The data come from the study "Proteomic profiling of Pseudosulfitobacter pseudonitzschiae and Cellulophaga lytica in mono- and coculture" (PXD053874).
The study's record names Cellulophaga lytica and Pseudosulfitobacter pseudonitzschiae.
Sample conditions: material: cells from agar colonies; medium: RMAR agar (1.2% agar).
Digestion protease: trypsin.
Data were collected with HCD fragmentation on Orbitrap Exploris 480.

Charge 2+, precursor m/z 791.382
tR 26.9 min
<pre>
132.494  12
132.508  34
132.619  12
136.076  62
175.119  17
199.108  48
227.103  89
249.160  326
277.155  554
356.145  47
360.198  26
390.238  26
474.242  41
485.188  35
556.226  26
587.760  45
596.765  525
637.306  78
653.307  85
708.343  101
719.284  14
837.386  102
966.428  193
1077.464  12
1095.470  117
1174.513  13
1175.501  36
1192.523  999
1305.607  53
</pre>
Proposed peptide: LYIPEEEAYNGQR
Confidence: near certain, 99%
Bonds covered: 10 of 12
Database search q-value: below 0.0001
Protein match: Gliding motility-associated lipoprotein GldK (Celly_0759, F0RCB4)
Position in protein: 176-188
Order taken from the database: L1-Y2, G11-Q12
Annotated peaks:
<pre>
132.494  12 ?
132.508  34 ?
132.619  12 ?
136.076  62 imm(Y)
175.119  17 y1+
199.108  48 PE-CO internal
227.103  89 PE internal
249.160  326 a2+
277.155  554 b2+
356.145  47 PEE internal
360.198  26 y3+
390.238  26 b3+
474.242  41 y4+
485.188  35 PEEE internal
556.226  26 PEEEA internal
587.760  45 y10-H2O++
596.765  525 y10++
637.306  78 y5+
653.307  85 y11++
708.343  101 y6+
719.284  14 PEEEAY internal
837.386  102 y7+
966.428  193 y8+
1077.464  12 y9-H2O+
1095.470  117 y9+
1174.513  13 y10-H2O+
1175.501  36 y10-NH3+
1192.523  999 y10+
1305.607  53 y11+
</pre>